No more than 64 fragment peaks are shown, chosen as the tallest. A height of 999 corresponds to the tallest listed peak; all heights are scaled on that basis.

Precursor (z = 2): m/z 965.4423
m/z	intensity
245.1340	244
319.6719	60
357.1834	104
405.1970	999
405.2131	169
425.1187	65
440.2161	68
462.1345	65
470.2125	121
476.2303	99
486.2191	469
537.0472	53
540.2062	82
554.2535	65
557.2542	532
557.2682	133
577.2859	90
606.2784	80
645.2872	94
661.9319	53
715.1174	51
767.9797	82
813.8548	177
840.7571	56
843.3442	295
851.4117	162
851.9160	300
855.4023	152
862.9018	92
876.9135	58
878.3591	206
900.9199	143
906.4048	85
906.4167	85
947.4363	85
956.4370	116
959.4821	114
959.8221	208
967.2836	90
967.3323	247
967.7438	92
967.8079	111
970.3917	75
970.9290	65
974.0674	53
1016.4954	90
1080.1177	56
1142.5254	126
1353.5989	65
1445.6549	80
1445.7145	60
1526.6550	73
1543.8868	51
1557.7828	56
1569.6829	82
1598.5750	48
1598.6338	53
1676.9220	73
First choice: (ac)-ADKEAGGGDAGPRETAPTST
Confidence: very strong, 99%
Formula: C77H124N24O34; Error: -0.6 ppm; Explained intensity: 43%; Cleavages seen: 9 of 19; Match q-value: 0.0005; Taxon: Mus musculus; Measured neutral mass: 1928.870 Da; Order taken from the database: A1-D2, K3-E4, G6-D9, P12-E14, P17-T20
Fragment ions: y4 at 405.20, y5 at 476.23, y6 at 577.29, y9 at 959.48, y10 at 1016.50, y18^2 at 851.41, b4 at 486.22, b5 at 557.25, b9 at 843.34, b14 at 1353.60, prec-18^2 at 956.44, y18^2 isotope at 851.92

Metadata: Organism(s): Mus musculus. The sample: material: kidney; extract: endogenous peptide extract. Protease digestion: not performed. Instrument: timsTOF HT.